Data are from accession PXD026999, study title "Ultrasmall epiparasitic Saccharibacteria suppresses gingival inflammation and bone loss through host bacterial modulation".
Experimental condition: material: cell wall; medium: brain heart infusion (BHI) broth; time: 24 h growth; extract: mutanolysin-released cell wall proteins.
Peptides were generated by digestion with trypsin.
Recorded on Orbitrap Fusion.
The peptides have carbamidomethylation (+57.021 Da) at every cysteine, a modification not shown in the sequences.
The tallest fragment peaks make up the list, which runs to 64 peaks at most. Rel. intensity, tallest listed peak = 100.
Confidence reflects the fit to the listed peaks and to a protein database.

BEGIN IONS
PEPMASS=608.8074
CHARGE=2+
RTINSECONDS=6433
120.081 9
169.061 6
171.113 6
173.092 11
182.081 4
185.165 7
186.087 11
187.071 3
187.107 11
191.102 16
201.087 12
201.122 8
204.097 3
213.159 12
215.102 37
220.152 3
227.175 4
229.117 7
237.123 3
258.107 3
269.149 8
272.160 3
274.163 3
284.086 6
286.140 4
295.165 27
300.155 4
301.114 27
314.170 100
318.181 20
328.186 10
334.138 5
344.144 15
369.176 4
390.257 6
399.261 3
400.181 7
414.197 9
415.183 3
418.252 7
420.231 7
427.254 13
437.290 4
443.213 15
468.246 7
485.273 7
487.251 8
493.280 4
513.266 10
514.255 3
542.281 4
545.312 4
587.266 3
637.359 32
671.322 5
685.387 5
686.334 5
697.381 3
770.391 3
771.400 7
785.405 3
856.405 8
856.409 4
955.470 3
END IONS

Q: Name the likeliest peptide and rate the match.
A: GQDIVVEDVATA (prob. 0.99)

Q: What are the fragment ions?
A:
  169.061 b2-NH3
  173.092 y2-H2O
  186.087 b2
  191.102 y2
  284.086 b3-NH3
  301.114 b3
  414.197 b4
  485.273 a5
  513.266 b5
  587.266 y6-H2O
  686.334 y7-H2O
  785.405 y8-H2O
  856.405 b8
  955.470 b9

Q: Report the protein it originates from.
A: Aspartate-semialdehyde dehydrogenase (asd, A0A2X0VD17), residues 50 to 61.

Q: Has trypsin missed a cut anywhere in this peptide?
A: Missed sites: 0.

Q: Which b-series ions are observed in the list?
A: b2, b3, b4, b5, b8 and b9.

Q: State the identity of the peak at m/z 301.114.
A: m/z 301.114: b3, the first 3 residues (GQD), charge 1+.